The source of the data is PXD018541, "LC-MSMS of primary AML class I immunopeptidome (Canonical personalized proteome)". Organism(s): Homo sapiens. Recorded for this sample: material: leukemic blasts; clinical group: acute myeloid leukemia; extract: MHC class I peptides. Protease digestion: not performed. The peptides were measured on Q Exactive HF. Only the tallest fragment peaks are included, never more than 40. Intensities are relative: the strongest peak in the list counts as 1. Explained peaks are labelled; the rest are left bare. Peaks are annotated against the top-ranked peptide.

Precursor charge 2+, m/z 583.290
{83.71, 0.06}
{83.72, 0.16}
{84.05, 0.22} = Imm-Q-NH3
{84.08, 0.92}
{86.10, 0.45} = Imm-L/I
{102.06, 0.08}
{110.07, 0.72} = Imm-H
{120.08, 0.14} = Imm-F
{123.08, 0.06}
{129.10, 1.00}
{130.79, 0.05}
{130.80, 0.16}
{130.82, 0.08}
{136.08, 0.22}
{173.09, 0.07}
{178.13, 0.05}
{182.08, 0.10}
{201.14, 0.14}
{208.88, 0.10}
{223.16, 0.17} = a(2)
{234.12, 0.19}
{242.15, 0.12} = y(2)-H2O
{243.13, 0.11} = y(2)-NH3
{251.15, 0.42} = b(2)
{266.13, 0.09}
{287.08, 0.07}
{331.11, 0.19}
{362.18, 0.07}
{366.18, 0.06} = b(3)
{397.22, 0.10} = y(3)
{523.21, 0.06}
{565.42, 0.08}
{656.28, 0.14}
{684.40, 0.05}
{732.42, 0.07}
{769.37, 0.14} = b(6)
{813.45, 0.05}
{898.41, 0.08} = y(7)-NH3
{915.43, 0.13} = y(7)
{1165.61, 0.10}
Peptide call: LHDQFQHQL [strong, 90%]
Mods: none
Elemental formula: C52H76N16O15
Explained intensity: 39%
Cleavages seen: 3 of 8
Source protein: Vacuolar protein sorting-associated protein 11 homolog (VPS11, Q9H270)
Protein positions: 880-888
Species: Homo sapiens
Residues whose order the peaks leave open: L1-H2, Q4-Q6, H7-L9